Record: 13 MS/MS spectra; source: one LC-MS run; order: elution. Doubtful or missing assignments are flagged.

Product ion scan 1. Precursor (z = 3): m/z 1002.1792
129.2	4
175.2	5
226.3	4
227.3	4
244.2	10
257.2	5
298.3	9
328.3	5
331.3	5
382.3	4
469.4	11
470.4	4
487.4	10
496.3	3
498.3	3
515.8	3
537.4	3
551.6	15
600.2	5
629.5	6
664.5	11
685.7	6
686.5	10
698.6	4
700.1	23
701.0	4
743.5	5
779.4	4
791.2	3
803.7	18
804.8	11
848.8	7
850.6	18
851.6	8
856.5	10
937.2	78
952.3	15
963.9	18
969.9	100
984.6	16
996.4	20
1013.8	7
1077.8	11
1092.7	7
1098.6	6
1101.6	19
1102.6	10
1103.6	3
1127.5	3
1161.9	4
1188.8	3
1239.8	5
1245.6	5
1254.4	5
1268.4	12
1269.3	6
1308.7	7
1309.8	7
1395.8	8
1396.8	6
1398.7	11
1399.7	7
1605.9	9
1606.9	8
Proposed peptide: KTRQDGSQEAPEAPLSSELEPFHPKPK with an M+1 precursor
ID confidence: 99%
Share of listed intensity explained: 44% | Protein: Mediator of DNA damage checkpoint protein 1 (MDC1, Q14676) | Protein's organism: Homo sapiens | Measured neutral mass: 3003.516 Da (M+1 peak)
Ion assignments:
  244.2 y2
  469.4 y4
  850.6 y7
  1092.7 y9
  1308.7 y11
  1395.8 y12
  698.6 y12++
  1605.9 y14
  803.7 y14++
  952.3 y17++
  1245.6 y23++
  629.5 b5
  686.5 b6
  515.8 b9++
  1101.6 b10
  551.6 b10++
  664.5 b12++
  1398.7 b13
  700.1 b13++
  848.8 b16++
  1077.8 b20++
  1268.4 b23++
  129.2 y1-H2O
  226.3 y2-H2O
  227.3 y2-NH3
  496.3 b4-H2O
  470.4 y4 13C
  851.6 y7 13C
  1102.6 b10 13C
  1396.8 y12 13C
  1399.7 b13 13C
  1606.9 y14 13C

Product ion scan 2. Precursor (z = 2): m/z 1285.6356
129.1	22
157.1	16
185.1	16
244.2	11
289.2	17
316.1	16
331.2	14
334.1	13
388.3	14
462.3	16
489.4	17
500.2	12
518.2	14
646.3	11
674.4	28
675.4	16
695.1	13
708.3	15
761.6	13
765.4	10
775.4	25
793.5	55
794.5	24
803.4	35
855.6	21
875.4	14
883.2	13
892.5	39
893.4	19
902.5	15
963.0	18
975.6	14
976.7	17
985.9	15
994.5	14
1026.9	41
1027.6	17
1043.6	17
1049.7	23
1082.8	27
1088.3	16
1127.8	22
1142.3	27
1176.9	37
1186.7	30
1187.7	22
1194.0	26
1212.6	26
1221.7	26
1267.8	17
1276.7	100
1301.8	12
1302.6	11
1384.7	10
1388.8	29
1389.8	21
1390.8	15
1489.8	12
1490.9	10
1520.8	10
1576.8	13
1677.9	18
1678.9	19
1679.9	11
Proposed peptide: AIMSDKFVTSTSDHFVEGQTVAAK with an M+1 precursor
ID confidence: 99%
Share of listed intensity explained: 59% | Protein: Protein RRP5 homolog (PDCD11, Q14690) | Protein's organism: Homo sapiens | Measured neutral mass: 2569.257 Da (M+1 peak)
Ion assignments:
  289.2 y3
  388.3 y4
  489.4 y5
  674.4 y7
  803.4 y8
  902.5 y9
  1049.7 y10
  1186.7 y11
  1301.8 y12
  1388.8 y13
  695.1 y13++
  1489.8 y14
  1576.8 y15
  1677.9 y16
  1026.9 y19++
  1127.8 y21++
  185.1 b2
  316.1 b3
  518.2 b5
  646.3 b6
  793.5 b7
  892.5 b8
  1520.8 b14
  1176.9 b22++
  129.1 y1-H2O
  500.2 b5-H2O
  775.4 b7-H2O
  975.6 b9-H2O
  157.1 a2
  765.4 a7
  675.4 y7 13C
  794.5 b7 13C
  893.4 b8 13C
  1187.7 y11 13C
  1302.6 y12 13C
  1389.8 y13 13C
  1490.9 y14 13C
  1678.9 y16 13C

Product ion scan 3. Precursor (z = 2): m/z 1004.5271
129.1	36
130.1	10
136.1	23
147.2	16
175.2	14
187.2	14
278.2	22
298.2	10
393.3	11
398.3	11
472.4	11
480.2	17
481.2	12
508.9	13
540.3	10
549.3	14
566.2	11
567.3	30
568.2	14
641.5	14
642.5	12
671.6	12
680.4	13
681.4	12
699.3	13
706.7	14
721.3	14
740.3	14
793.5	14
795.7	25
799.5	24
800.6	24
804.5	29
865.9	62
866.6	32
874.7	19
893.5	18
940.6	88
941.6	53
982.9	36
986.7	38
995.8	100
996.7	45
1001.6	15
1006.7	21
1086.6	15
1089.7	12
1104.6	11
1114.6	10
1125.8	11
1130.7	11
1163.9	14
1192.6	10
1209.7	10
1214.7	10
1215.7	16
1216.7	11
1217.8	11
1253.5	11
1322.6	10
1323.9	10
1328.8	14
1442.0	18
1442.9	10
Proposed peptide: TLADRLEGTKELLSSDMK with an M+1 precursor
ID confidence: 90%
Share of listed intensity explained: 24% | Protein: Ribosomal oxygenase 2 (RIOX2, Q8IUF8) | Protein's organism: Homo sapiens | Measured neutral mass: 2007.040 Da (M+1 peak)
Ion assignments:
  147.2 y1
  278.2 y2
  393.3 y3
  480.2 y4
  567.3 y5
  680.4 y6
  793.5 y7
  799.5 b7
  1214.7 b11
  865.9 b16++
  129.1 y1-H2O
  549.3 y5-H2O
  540.3 b5-NH3
  187.2 a2
  568.2 y5 13C

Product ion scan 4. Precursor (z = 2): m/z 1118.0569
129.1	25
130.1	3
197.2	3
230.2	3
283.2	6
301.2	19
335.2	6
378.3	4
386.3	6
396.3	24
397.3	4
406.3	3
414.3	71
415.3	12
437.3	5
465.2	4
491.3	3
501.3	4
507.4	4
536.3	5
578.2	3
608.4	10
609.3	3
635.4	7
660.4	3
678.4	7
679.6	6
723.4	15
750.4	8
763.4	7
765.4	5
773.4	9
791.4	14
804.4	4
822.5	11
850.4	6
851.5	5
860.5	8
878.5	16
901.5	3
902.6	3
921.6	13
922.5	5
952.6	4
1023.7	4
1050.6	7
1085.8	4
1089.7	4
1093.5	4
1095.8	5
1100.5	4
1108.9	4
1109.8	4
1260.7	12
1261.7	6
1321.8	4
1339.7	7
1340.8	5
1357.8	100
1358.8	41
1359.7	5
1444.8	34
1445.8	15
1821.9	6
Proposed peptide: ATKIPC(+47.98)ESPPLEVVDTTASTK
ID confidence: 85%
Share of listed intensity explained: 79% | Protein: Proliferation marker protein Ki-67 (MKI67, P46013) | Protein's organism: Homo sapiens | Measured neutral mass: 2234.099 Da
Ion assignments:
  335.2 y3
  406.3 y4
  507.4 y5
  608.4 y6
  723.4 y7
  822.5 y8
  921.6 y9
  1050.6 y10
  1260.7 y12
  1357.8 y13
  1444.8 y14
  1821.9 y17
  301.2 b3
  414.3 b4
  791.4 b7
  878.5 b8
  129.1 y1-H2O
  230.2 y2-H2O
  1339.7 y13-H2O
  283.2 b3-H2O
  396.3 b4-H2O
  773.4 b7-H2O
  860.5 b8-H2O
  386.3 a4
  763.4 a7
  850.4 a8
  415.3 b4 13C
  609.3 y6 13C
  922.5 y9 13C
  1261.7 y12 13C
  1358.8 y13 13C
  1445.8 y14 13C

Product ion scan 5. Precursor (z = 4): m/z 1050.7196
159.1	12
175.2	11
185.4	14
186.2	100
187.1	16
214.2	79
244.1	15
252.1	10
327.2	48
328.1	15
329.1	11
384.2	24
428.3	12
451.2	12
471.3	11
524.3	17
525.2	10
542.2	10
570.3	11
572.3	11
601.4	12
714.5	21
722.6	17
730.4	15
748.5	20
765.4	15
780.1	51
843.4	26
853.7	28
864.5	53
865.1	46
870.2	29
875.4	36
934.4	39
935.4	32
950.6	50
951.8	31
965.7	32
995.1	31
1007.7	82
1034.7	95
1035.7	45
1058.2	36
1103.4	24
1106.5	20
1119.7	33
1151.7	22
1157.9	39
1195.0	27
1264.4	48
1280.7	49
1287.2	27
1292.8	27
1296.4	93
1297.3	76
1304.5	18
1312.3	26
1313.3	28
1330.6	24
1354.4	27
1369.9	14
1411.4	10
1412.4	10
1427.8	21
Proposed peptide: NVLGW(+31.99)QDANSTEFDPTTSHPVVVDMPEHNPGQM(+15.99)GGTMR
ID confidence: 20%
Alternatives: NVLGW(+31.99)QDANSTEFDPTTSHPVVVDMPEHNPGQMGGTM(+15.99)R, probability 10%
The doubt is over which residue is modified.
Measured neutral mass: 4198.849 Da
Ion assignments for the leading candidate:
  175.2 y1
  950.6 y9
  601.4 y11++
  1330.6 y12
  1427.8 y13
  714.5 y13++
  780.1 y14++
  1034.7 y19++
  1103.4 y20++
  1296.4 y24++
  864.5 y24+++
  995.1 y27+++
  1157.9 y32+++
  214.2 b2
  327.2 b3
  384.2 b4
  730.4 b6
  1264.4 b23++
  1287.2 y24-H2O++
  1106.5 b20-H2O++
  186.2 a2

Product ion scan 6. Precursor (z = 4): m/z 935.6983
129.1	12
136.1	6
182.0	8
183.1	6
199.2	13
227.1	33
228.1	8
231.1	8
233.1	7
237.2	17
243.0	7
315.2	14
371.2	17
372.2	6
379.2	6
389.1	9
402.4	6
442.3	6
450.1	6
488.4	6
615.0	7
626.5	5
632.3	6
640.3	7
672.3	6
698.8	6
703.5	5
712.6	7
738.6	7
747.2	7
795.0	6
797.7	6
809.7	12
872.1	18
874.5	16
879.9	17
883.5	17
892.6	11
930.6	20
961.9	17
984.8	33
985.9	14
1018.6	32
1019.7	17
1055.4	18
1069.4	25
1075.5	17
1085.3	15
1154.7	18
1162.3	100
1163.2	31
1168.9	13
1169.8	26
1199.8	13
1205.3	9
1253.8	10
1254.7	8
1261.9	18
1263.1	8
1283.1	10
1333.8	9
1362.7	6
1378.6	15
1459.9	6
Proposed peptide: EMQVTEAPVTQEAVNGHGALEVDMALGSPEMDVRK with an M+1 precursor
ID confidence: 65%
Alternatives: EMQVTEAPVTQEAVN(+0.98)GHGALEVDMALGSPEMDVRK, probability 15%; EMQVTEAPVTQ(+0.98)EAVNGHGALEVDMALGSPEMDVRK, probability 10%
Protein: DNA-directed RNA polymerase I subunit RPA34 (POLR1G, O15446) | Protein's organism: Homo sapiens | Measured neutral mass: 3738.764 Da (M+1 peak)
Ion assignments for the leading candidate:
  402.4 y3
  874.5 y7
  961.9 y8
  1018.6 y9
  1333.8 y12
  640.3 y18+++
  488.4 b4
  1019.7 y9 13C

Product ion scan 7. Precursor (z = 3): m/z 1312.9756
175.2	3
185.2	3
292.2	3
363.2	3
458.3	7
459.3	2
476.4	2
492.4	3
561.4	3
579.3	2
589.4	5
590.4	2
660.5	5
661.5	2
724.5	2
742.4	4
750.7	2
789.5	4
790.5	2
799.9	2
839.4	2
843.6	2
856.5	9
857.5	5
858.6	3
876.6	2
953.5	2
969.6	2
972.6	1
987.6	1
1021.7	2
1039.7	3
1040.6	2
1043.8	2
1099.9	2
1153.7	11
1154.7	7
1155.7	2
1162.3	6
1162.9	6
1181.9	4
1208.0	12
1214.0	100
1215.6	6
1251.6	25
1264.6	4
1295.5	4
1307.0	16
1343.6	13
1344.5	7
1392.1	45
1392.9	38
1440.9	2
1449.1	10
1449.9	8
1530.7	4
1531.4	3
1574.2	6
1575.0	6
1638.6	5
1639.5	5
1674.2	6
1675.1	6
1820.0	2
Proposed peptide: LALPGHAESYN(+0.98)PPPEYLLSEEERLAWEQQEPGER with an M+1 precursor
ID confidence: 90%
Share of listed intensity explained: 60% | Protein: Ribosome biogenesis protein BOP1 (BOP1, Q14137) | Protein's organism: Homo sapiens | Measured neutral mass: 3935.905 Da (M+1 peak)
Ion assignments:
  175.2 y1
  458.3 y4
  843.6 y7
  972.6 y8
  1043.8 y17++
  1181.9 y19++
  1343.6 y22++
  1392.1 y23++
  1449.1 y24++
  1530.7 y25++
  1574.2 y26++
  1820.0 y31++
  1214.0 y31+++
  185.2 b2
  589.4 b6
  660.5 b7
  789.5 b8
  876.6 b9
  1039.7 b10
  1208.0 y31-H2O+++ or y31-NH3+++
  1251.6 b12 or y32+++
  1307.0 precursor-H2O+++
  459.3 y4 13C
  590.4 b6 13C
  661.5 b7 13C
  790.5 b8 13C

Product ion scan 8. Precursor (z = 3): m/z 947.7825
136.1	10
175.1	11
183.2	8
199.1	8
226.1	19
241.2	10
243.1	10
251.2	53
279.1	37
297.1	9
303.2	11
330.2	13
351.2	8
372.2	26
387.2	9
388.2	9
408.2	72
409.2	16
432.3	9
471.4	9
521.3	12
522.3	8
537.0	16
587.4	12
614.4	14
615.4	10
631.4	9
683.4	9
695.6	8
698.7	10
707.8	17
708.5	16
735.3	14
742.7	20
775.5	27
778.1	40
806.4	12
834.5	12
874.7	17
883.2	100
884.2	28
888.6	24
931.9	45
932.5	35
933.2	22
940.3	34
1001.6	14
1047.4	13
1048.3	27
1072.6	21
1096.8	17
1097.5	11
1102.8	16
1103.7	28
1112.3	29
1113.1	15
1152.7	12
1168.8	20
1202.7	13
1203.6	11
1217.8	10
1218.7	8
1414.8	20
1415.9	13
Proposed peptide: DYEIESQNPLAS(+79.97)PTNTLLGSAKEQR
ID confidence: 98%
Share of listed intensity explained: 57% | Protein: FMR1-interacting protein NUFIP2 (NUFIP2, Q7Z417) | Protein's organism: Homo sapiens | Measured neutral mass: 2840.326 Da
Ion assignments:
  175.1 y1
  303.2 y2
  432.3 y3
  631.4 y5
  775.5 y7
  888.6 y8
  1001.6 y9
  1102.8 y10
  1414.8 y13
  931.9 y17++
  1096.8 y20++
  1217.8 y22++
  279.1 b2
  408.2 b3
  521.3 b4
  614.4 y5-NH3
  742.7 y14-H3PO4++
  778.1 y15-H3PO4++
  834.5 y16-H3PO4++
  940.3 y18-H3PO4++
  1112.3 y21-H3PO4++
  1168.8 y22-H3PO4++
  251.2 a2
  883.2 y17-H3PO4++ or y16++
  136.1 imm. Y
  409.2 b3 13C
  1415.9 y13 13C

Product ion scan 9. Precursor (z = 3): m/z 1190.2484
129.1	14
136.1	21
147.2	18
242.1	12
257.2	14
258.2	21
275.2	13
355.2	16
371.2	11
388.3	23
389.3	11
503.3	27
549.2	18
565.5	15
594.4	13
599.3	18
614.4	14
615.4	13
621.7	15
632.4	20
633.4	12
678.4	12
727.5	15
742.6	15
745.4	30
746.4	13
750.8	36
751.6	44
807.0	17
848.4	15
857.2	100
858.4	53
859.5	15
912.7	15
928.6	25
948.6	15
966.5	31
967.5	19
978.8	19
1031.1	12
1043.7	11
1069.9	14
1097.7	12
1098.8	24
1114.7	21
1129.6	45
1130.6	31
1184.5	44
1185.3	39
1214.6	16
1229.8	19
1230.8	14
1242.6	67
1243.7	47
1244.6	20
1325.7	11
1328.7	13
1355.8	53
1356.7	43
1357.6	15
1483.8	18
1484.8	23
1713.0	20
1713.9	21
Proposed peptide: SYIDRDSEYLLQENEPDGTLDQKLLEDLQK with an M+1 precursor
ID confidence: 50%
Alternatives: SYIDRDSEYLLQEN(+0.98)EPDGTLDQKLLEDLQK, probability 10%; SYIDRDSEYLLQENEPDGTLDQ(+0.98)KLLEDLQK, probability 5%
Measured neutral mass: 3567.723 Da (M+1 peak)
Ion assignments for the leading candidate:
  147.2 y1
  275.2 y2
  388.3 y3
  503.3 y4
  632.4 y5
  745.4 y6
  1114.7 y9
  1229.8 y10
  1713.0 y15
  857.2 y15++
  966.5 b8
  1129.6 b9
  565.5 b9++
  1242.6 b10
  678.4 b11++
  1483.8 b12
  742.6 b12++
  807.0 b13++
  928.6 b15++
  129.1 y1-H2O
  257.2 y2-H2O
  258.2 y2-NH3
  371.2 y3-NH3
  614.4 y5-H2O
  727.5 y6-H2O
  1097.7 y9-NH3
  1325.7 y11-NH3
  912.7 y16-H2O++
  1214.6 a10
  978.8 y17++ or y25+++
  1098.8 b28+++ or y19-NH3++
  1355.8 b11 or b23++
  136.1 imm. Y
  746.4 y6 13C
  967.5 b8 13C
  1130.6 b9 13C
  1230.8 y10 13C
  1243.7 b10 13C
  1713.9 y15 13C

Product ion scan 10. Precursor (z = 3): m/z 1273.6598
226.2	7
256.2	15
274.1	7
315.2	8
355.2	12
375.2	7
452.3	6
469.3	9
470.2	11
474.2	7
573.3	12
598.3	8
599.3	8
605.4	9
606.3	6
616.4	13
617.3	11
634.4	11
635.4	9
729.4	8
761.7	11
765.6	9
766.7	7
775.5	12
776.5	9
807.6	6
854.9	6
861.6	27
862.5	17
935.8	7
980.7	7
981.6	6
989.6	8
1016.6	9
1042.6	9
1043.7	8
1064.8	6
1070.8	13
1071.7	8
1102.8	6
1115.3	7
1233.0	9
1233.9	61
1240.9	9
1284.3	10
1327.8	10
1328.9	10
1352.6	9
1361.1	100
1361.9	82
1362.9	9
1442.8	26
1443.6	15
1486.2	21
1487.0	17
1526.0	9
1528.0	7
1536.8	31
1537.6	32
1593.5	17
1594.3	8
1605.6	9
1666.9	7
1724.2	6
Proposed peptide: TATVNFITSYPGSSYIFVQ(+0.98)ESPTPQIKPEYLALR
ID confidence: 65%
Alternatives: TATVNFITSYPGSSYIFVQESPTPQ(+0.98)IKPEYLALR, probability 10%
The doubt is over which residue is modified.
Measured neutral mass: 3817.958 Da
Ion assignments for the leading candidate:
  861.6 y7
  989.6 y8
  1102.8 y9
  1327.8 y11
  1526.0 y13
  1240.9 y21++
  1284.3 y22++
  1361.1 y24++
  1442.8 y25++
  1486.2 y26++
  1536.8 y27++
  1666.9 y29++
  1724.2 y30++
  274.1 b3
  634.4 b6
  598.3 b11++
  256.2 b3-H2O
  355.2 b4-H2O
  469.3 b5-H2O
  470.2 b5-NH3
  729.4 b7-H2O
  862.5 y7 13C
  1328.9 y11 13C

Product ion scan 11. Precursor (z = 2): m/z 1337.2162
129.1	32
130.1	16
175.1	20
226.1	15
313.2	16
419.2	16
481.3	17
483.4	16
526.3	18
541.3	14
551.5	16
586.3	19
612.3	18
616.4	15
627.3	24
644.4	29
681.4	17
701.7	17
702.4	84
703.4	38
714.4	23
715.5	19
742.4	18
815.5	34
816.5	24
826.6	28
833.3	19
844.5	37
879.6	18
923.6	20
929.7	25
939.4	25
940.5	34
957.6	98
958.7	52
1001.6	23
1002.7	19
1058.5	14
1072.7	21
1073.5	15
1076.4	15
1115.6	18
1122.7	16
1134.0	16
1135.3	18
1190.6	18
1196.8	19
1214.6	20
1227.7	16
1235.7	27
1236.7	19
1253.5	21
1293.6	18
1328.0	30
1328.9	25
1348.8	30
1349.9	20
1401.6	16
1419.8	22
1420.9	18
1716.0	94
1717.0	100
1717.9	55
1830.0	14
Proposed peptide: SKQNWSLLPAQAIYASVLPGELMR with an M+1 precursor
ID confidence: 99%
Share of listed intensity explained: 59% | Protein: Replication factor C subunit 1 (RFC1, P35251) | Protein's organism: Homo sapiens | Measured neutral mass: 2672.418 Da (M+1 peak)
Ion assignments:
  175.1 y1
  419.2 y3
  702.4 y6
  815.5 y7
  1001.6 y9
  1072.7 y10
  1348.8 y12
  1419.8 y13
  1716.0 y16
  1293.6 y23++
  644.4 b5
  844.5 b7
  957.6 b8
  627.3 b5-NH3
  714.4 b6-NH3
  826.6 b7-H2O
  940.5 b8-NH3
  616.4 a5
  1830.0 a17
  929.7 b17++ or a8
  1235.7 y11 or b11-H2O
  1328.0 precursor-H2O++
  703.4 y6 13C
  958.7 b8 13C
  1073.5 y10 13C
  1349.9 y12 13C
  1420.9 y13 13C
  1717.0 y16 13C

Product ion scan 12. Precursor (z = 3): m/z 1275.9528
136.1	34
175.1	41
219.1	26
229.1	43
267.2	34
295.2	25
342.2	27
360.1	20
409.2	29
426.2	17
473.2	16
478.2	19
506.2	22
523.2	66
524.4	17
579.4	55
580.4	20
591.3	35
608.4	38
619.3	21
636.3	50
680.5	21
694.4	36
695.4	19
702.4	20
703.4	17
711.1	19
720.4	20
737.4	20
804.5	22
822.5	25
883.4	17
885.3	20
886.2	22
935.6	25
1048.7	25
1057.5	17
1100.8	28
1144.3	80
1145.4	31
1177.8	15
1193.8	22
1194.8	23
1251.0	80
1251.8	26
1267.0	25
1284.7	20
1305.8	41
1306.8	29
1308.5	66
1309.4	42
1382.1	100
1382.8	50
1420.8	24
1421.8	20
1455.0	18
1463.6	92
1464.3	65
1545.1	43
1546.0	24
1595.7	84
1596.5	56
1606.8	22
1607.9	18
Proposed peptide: YMNNITYYFDNVSSTELYSVDQELLKDYIKR with an M+1 precursor
ID confidence: 65%
Alternatives: YMNNITYYFDNVSSTELYSVDQ(+0.98)ELLKDYIKR, probability 15%; YMNNITYYFDN(+0.98)VSSTELYSVDQELLKDYIKR, probability 15%
Either deamidation, or the instrument picked a heavier isotope.
Protein: La-related protein 1 (LARP1, Q6PKG0) | Protein's organism: Homo sapiens | Measured neutral mass: 3824.837 Da (M+1 peak)
Ion assignments for the leading candidate:
  175.1 y1
  579.4 y4
  694.4 y5
  822.5 y6
  935.6 y7
  1048.7 y8
  1177.8 y9
  1305.8 y10
  1420.8 y11
  711.1 y11++
  1606.8 y13
  1057.5 y17++
  1100.8 y18++
  1144.3 y19++
  1193.8 y20++
  1251.0 y21++
  1308.5 y22++
  1382.1 y23++
  1463.6 y24++
  1545.1 y25++
  1595.7 y26++
  295.2 b2
  409.2 b3
  523.2 b4
  636.3 b5
  737.4 b6
  506.2 b4-NH3
  619.3 b5-NH3
  883.4 b7-NH3
  1251.8 b21-H2O++
  267.2 a2
  608.4 a5
  720.4 b6-NH3 or b11++
  136.1 imm. Y
  524.4 b4 13C
  580.4 y4 13C
  695.4 y5 13C
  1306.8 y10 13C
  1421.8 y11 13C
  1607.9 y13 13C

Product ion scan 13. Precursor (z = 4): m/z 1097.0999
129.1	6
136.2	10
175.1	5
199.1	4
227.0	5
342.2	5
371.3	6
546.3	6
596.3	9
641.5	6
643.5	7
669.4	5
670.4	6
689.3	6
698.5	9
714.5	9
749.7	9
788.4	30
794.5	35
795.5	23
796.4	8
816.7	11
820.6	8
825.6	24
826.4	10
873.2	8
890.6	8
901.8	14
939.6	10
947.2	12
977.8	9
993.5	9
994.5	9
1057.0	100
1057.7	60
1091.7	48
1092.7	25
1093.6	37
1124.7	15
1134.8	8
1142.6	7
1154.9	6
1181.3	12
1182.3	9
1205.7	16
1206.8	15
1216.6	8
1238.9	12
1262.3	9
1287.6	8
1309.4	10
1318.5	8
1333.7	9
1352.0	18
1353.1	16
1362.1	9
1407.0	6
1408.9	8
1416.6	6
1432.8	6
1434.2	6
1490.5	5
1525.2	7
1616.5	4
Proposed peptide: SFDLIHSPHGELKAVFLLQNNLVELYSLNPSLPTPQPVR with an M+2 precursor
ID confidence: 70%
Alternatives: SFDLIHSPHGELKAVFLLQN(+0.98)NLVELYSLNPSLPTPQPVR with an M+1 precursor, probability 15%
Either deamidation, or the instrument picked a heavier isotope.
Protein: WD repeat-containing protein 3 (WDR3, Q9UNX4) | Protein's organism: Homo sapiens | Measured neutral mass: 4384.370 Da (M+2 peak)
Ion assignments for the leading candidate:
  175.1 y1
  371.3 y3
  596.3 y5
  794.5 y7
  994.5 y9
  1091.7 y10
  1205.7 y11
  1432.8 y38+++
  1333.7 b12
  816.7 b15++
  825.6 b22+++
  1287.6 b23++
  1352.0 b24++
  901.8 b24+++
  939.6 b25+++
  1181.3 b21++ or y21-H2O++
  136.2 imm. Y
  795.5 y7 13C
  1092.7 y10 13C
  1206.8 y11 13C

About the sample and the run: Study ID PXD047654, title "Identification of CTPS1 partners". In terms of species, the sample is from Homo sapiens. The study asks which proteins associate with the CTP synthetase CTPS1. GFP-tagged CTPS1 or GFP alone was stably expressed in CTPS1-knockout HEK293T cells and pulled down with anti-GFP beads for interactor identification by LC-MS/MS, with four independent samples per bait. Experimental condition: strain: HEK293T; material: cells; extract: GFP-Trap immunoprecipitate, on-bead tryptic digest. The protease here was trypsin. How were the spectra acquired? On Orbitrap Fusion, using HCD. Expect fragment mass errors of up to 0.5 m/z.